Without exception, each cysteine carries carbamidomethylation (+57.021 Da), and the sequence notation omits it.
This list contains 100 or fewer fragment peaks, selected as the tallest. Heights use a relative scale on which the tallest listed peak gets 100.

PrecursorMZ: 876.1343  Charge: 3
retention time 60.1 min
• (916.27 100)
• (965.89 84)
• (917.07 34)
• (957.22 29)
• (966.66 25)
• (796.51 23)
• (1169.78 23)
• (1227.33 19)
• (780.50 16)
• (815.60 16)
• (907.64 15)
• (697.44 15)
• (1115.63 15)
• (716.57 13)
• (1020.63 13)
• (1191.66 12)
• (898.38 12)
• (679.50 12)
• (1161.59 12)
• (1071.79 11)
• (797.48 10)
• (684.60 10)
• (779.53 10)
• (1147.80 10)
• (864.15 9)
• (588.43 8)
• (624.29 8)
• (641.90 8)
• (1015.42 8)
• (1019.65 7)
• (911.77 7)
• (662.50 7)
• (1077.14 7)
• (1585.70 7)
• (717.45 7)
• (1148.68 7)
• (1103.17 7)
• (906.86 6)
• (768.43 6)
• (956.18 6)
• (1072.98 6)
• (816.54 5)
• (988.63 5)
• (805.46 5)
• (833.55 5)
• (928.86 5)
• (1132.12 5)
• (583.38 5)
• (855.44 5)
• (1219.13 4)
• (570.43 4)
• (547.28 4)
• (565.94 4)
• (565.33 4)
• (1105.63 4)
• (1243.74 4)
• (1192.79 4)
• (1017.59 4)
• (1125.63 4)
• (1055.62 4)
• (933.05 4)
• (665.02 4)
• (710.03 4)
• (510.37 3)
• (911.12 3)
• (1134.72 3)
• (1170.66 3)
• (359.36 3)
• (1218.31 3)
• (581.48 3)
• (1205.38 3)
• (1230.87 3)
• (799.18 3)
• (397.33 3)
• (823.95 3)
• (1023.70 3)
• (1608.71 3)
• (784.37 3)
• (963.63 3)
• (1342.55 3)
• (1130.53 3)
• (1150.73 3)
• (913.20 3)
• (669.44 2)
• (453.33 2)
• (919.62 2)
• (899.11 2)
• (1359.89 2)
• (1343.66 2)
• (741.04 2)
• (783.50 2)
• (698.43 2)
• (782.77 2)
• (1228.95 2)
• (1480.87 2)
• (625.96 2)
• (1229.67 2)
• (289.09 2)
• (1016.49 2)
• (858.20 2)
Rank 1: NSSPVLVVPTESGLVQGFVQNDLAR
Reliability: 0.99
Monoisotopic mass: 2625.3762 Da; Precursor error: +1.8 ppm; Intensity explained: 47%; Bond coverage: 13 of 24; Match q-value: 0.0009; Protein match: Carboxylic ester hydrolase (ACA1_183640, L8H9L6); Residues: 26-50; Taxon: Acanthamoeba castellanii; Residues whose order the peaks leave open: N1-S3, P4-V5, P9-G13, G17-F18, N21-D22, L23-R25
Labelled peaks: y3 359.36, y5 588.43, y6 716.57, y7 815.60, y9 1019.65, y10 1147.80, y11^2 624.29, y12 1359.89, y17^2 916.27, y18^2 965.89, y19^2 1015.42, y20^2 1071.79, y22^2 1169.78, b7 697.44, b8 796.51, b19^2 956.18, b22^2 1134.72, b6-NH3 581.48, b7-H2O 679.50, b8-NH3 779.53, y6 13C 717.45, b8 13C 797.48, y7 13C 816.54, y10 13C 1148.68

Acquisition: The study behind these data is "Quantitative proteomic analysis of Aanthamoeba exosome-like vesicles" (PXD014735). organism=Acanthamoeba castellanii. Recorded for this sample: strain: ATCC 30010; material: extracellular vesicles from culture supernatant; medium: PYG medium (proteose peptone yeast extract glucose); extract: exosome-like vesicle protein, trypsin digest, desalted. The sample was digested using trypsin. The instrument in this experiment was LTQ Orbitrap; ions were fragmented by CID. MS2 resolution: low (0.5 m/z tolerance).